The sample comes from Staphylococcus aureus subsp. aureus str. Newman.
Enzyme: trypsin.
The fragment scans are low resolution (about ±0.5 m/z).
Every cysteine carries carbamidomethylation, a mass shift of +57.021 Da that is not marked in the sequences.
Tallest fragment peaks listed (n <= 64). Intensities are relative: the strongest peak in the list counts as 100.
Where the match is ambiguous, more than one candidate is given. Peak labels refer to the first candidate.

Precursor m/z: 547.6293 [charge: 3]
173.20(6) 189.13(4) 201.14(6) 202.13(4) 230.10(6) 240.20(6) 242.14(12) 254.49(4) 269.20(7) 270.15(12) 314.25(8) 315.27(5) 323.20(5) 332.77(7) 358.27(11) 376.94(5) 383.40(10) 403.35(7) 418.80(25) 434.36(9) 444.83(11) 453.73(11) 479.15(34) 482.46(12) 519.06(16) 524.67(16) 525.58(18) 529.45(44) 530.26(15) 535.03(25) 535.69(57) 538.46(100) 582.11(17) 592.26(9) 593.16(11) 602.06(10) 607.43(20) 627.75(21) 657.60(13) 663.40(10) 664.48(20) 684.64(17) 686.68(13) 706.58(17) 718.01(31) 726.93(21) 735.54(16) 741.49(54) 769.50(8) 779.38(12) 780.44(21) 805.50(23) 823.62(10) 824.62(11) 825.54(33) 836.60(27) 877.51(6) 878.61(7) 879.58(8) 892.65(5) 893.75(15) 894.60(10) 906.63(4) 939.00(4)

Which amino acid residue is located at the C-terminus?
K, lysine.

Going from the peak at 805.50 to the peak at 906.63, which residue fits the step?
Gap 101.13: threonine (T), residue mass 101.05.

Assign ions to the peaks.
269.20 = y3, 240.20 = y5²⁺, 607.43 = y6, 735.54 = y7, 836.60 = y8, 418.80 = y8²⁺, 726.93 = y14²⁺, 189.13 = b2, 805.50 = b8, 403.35 = b8²⁺, 906.63 = b9, 453.73 = b9²⁺, 582.11 = b11²⁺, 718.01 = y14-H2O²⁺, 444.83 = b9-H2O²⁺, 706.58 = b14-H2O²⁺ or b7

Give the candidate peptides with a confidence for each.
STGPYSLVTQQPLGGK[Label:13C(6)15N(2)], probability 0.99

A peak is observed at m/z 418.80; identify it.
m/z 418.80 is y8²⁺: the last 8 residues (TQQPLGGK), charge 2+.

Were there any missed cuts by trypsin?
There are none.

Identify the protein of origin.
DNA-directed RNA polymerase subunit beta (rpoB, A6QEJ4), residues 1052 to 1067.